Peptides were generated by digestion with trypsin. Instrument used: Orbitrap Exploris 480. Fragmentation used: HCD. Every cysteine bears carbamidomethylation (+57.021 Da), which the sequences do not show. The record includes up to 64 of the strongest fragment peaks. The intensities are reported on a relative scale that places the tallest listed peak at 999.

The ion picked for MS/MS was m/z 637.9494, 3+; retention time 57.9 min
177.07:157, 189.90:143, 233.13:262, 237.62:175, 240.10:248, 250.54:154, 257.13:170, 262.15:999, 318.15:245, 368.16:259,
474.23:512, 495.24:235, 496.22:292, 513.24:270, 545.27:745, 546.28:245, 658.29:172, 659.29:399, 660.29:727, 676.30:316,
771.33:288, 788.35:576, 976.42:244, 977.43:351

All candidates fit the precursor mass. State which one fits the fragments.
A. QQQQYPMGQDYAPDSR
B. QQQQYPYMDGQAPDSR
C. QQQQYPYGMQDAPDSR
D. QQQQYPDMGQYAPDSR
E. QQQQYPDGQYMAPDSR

C

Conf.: confident
Assigned peaks: y2 262.15, y5 545.27, y6 660.29, y7 788.35, y4 474.23, b5-NH3 659.29, b5 676.30, b4-NH3 496.22, y7-NH3 771.33, b4 513.24, b3-NH3 368.16, b2-NH3 240.10, int(PYG) 318.15, y9 976.42, b4-H2O 495.24, y4++ 237.62, b5-H2O 658.29, b2 257.13